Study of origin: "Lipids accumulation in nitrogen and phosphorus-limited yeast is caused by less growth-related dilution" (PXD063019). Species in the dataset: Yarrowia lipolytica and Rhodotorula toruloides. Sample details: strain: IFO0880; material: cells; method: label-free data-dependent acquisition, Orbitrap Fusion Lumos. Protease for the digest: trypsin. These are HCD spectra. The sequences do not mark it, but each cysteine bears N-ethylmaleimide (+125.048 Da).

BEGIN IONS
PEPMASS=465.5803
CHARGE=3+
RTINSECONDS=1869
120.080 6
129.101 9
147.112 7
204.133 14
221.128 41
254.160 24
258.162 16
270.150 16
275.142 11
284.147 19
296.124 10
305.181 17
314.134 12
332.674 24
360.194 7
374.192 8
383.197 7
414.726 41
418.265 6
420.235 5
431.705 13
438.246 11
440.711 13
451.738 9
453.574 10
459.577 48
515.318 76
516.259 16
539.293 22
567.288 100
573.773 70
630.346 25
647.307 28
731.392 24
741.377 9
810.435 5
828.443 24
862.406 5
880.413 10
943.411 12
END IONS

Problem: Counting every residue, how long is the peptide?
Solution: Its length is 13 residues.

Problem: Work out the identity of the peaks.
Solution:
mz,ion
147.112,y1
305.181,y3
418.265,y4
515.318,y5
258.162,y5²⁺
630.346,y6
731.392,y7
828.443,y8
414.726,y8²⁺
254.160,b2
438.246,b4
567.288,b5
284.147,b5²⁺
332.674,b6²⁺
383.197,b7²⁺
880.413,b8
440.711,b8²⁺
129.101,y1-H2O
810.435,y8-H2O
420.235,b4-H2O
275.142,b5-H2O²⁺
374.192,b7-H2O²⁺
862.406,b8-H2O
431.705,b8-H2O²⁺
539.293,a5
459.577,precursor-H2O³⁺
296.124,internal PSE-H2O
314.134,internal PSE

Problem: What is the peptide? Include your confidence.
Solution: PRPSEPTDPLSAK - 0.99